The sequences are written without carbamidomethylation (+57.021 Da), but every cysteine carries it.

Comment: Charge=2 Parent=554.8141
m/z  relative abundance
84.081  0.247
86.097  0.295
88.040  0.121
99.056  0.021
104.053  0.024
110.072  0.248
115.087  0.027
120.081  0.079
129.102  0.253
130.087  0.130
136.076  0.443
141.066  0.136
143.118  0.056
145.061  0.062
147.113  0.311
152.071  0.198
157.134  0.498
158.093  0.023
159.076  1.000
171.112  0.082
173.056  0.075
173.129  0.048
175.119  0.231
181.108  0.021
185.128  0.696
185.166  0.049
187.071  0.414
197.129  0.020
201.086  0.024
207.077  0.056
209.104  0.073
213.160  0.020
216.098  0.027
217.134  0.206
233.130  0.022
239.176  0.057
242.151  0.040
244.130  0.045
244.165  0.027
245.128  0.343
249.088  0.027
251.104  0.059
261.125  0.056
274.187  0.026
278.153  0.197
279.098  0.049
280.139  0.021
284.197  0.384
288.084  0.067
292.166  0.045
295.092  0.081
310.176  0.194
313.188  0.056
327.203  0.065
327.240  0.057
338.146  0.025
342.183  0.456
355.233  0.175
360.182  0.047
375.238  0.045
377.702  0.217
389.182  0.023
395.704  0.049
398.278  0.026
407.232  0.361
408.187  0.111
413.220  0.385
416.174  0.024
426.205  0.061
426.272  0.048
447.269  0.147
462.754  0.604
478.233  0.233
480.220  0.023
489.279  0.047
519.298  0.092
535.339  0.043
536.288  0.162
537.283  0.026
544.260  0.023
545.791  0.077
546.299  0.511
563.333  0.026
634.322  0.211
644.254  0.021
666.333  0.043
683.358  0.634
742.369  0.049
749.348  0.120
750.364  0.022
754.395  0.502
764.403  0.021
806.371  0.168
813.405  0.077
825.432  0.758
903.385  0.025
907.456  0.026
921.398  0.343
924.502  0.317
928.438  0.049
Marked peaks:
825.432: y8
185.128: b2
683.358: y6
462.754: y9^2
546.299: y5
754.395: y7
157.134: a2
342.183: y6^2
413.220: y8^2
284.197: b3
924.502: y9
86.097: imm. L/I
110.072: imm. H
175.119: y1
377.702: y7^2
355.233: b4
519.298: y10^2
171.112: VA internal
209.104: AH internal
327.240: a4
143.118: VA-CO internal
185.166: LV-CO internal
426.272: b5
489.279: y4
375.238: y3
666.333: y6-NH3
535.339: a6
242.151: VAA internal
563.333: b6
398.278: a5
158.093: y1-NH3
181.108: AH-CO internal
280.139: AAH internal
213.160: LV internal
What it could be:
* ALVAAHGNSLR	99%
PTMs: none; Formula: C47H81N17O14; Calculated mass: 1107.6149 Da; Precursor error: -1.1 ppm; Explained intensity: 50%; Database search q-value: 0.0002; Source protein: 2,3-bisphosphoglycerate-dependent phosphoglycerate mutase (gpmA, A0ABX6EDL8); Position in protein: 155-165; Measured neutral mass: 1107.614 Da

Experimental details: Derived from Methylocystis hydrogenophila. Cell pellets lysed by sonication in 2% sodium deoxycholate with TCEP at 95 °C, alkylated with iodoacetamide, digested with LysC and trypsin, SDC removed with TFA, C18 desalted; label-free LC-MS/MS on Q Exactive. Recorded for this sample: strain: SC2; material: cells. Proteins were cut into peptides with trypsin. MS used: Q Exactive.